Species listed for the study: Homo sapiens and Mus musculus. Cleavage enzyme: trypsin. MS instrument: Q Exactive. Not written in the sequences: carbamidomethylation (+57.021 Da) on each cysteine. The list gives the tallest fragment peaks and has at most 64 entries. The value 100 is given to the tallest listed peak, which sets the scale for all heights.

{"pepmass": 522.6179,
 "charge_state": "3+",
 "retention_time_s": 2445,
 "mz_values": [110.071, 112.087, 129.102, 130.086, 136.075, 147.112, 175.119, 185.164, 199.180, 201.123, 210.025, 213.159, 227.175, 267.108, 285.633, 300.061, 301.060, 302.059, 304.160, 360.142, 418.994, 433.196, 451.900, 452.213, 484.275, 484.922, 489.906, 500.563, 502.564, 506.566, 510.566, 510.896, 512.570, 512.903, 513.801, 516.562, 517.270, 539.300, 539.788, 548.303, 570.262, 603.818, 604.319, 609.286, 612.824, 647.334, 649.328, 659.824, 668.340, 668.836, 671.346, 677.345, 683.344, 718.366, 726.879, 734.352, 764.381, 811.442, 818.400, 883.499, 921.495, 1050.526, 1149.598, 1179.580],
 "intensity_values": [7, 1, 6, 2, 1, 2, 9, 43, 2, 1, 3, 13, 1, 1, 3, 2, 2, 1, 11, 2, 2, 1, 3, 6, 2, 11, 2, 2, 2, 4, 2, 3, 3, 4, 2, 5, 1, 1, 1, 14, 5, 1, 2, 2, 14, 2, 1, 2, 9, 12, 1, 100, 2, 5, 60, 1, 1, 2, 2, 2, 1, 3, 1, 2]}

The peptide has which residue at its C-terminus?
Arginine, written R.

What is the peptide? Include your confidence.
IVEEQRKIHEER, probability 99%

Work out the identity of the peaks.
110.071 -> imm H | 112.087 -> imm R-NH3 | 175.119 -> y1 | 185.164 -> a2 | 213.159 -> b2 | 267.108 -> HE internal | 285.633 -> y4^2 | 304.160 -> y2 | 451.900 -> y10^3 | 484.275 -> y7^2 | 484.922 -> y11^3 | 539.300 -> y8-H2O^2 | 539.788 -> y8-NH3^2 | 548.303 -> y8^2 | 570.262 -> y4 | 603.818 -> y9-H2O^2 | 612.824 -> y9^2 | 668.340 -> y10-H2O^2 | 668.836 -> y10-NH3^2 | 677.345 -> y10^2 | 683.344 -> y5 | 718.366 -> y11-NH3^2 | 726.879 -> y11^2 | 811.442 -> y6 | 883.499 -> b7